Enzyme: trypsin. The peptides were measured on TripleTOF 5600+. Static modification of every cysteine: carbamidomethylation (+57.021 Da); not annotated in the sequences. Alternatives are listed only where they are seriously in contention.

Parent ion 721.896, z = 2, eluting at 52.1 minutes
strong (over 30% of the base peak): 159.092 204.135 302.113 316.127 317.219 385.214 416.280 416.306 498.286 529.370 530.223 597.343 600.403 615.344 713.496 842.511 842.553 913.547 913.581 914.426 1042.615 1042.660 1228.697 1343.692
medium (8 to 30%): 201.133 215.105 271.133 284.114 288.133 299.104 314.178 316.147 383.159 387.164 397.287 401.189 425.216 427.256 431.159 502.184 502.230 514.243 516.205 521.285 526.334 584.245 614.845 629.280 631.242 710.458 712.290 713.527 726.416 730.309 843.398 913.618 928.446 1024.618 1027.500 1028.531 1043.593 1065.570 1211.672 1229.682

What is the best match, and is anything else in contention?
VDWEAELAIVIGK (0.99)

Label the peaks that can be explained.
- 159.092: imm(W)
- 204.135: y2
- 215.105: b2
- 317.219: y3
- 387.164: internal WEA
- 401.189: b3
- 416.280: y4
- 427.256: internal ELAI
- 431.159: internal DWE
- 502.230: a4
- 529.370: y5
- 530.223: b4
- 600.403: y6
- 614.845: y11++
- 712.290: b6-H2O
- 713.496: y7
- 730.309: b6
- 843.398: b7
- 913.581: y9
- 914.426: b8
- 1024.618: y10-H2O
- 1027.500: b9
- 1042.615: y10
- 1211.672: y11-NH3
- 1228.697: y11

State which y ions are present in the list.
y2, y3, y4, y5, y6, y7, y9, y10 and y11.